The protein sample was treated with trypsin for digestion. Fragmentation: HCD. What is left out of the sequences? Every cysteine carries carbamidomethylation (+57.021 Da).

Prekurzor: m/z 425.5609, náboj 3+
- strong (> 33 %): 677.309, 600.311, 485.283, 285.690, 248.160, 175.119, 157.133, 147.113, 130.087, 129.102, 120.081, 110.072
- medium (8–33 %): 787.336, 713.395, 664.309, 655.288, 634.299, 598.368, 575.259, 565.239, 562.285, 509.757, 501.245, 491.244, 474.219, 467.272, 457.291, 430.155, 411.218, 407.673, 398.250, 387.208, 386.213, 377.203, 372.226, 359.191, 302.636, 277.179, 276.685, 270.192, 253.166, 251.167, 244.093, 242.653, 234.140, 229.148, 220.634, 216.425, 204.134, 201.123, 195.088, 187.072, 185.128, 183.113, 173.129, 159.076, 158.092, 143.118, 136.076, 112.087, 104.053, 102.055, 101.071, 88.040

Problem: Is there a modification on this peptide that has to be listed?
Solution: No.

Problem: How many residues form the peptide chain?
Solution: Number of residues: 11.

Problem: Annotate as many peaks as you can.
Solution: 147.113: y1, 248.160: y2, 377.203: y3, 491.244: y4, 562.285: y5, 677.309: y6, 270.192: b2, 398.250: b3, 485.283: b4, 598.368: b5, 713.395: b6, 129.102: y1-H2O, 130.087: y1-NH3, 359.191: y3-H2O, 474.219: y4-NH3, 253.166: b2-NH3, 467.272: b4-H2O, 234.140: b4-H2O++, 430.155: internal DANE, 88.040: immonium D, 101.071: immonium Q, 102.055: immonium E, 112.087: immonium R-NH3

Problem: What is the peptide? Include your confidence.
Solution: LRQSLDANETK, probability 0.99

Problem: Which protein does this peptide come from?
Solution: Ribosome binding protein 1 (EmuJ_000900100, A0A068Y987), residues 85 to 95.